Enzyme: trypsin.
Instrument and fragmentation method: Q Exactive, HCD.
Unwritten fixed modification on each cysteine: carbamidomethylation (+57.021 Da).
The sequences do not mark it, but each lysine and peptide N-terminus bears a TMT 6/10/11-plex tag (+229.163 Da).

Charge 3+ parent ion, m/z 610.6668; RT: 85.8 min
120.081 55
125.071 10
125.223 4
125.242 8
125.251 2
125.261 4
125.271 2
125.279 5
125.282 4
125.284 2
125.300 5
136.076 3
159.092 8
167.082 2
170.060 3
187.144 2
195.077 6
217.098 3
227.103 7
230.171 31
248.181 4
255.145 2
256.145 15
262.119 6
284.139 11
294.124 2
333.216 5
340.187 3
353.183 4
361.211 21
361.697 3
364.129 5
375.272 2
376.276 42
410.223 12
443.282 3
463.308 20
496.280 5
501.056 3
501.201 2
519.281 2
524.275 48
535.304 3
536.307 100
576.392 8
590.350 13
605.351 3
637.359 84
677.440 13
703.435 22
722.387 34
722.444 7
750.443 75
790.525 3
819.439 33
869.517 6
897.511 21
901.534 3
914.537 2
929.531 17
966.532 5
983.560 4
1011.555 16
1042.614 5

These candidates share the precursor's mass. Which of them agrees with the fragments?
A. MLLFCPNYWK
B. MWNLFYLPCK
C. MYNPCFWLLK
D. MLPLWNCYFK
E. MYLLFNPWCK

(E)
The matched b and y ions number 2 for A, 3 for B, 3 for C, 2 for D and 12 for E.

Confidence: 0.99
Peak labels:
376.28 → y1
536.31 → y2
722.39 → y3
361.70 → y3(2+)
819.44 → y4
410.22 → y4(2+)
361.21 → b1
524.28 → b2
637.36 → b3
750.44 → b4
897.51 → b5
1011.56 → b6
519.28 → y2-NH3
353.18 → y3-NH3(2+)
333.22 → a1
496.28 → a2
722.44 → a4
869.52 → a5
983.56 → a6
256.15 → internal PW-CO
262.12 → internal FN
284.14 → internal PW
120.08 → imm F
136.08 → imm Y
159.09 → imm W
230.17 → tag ion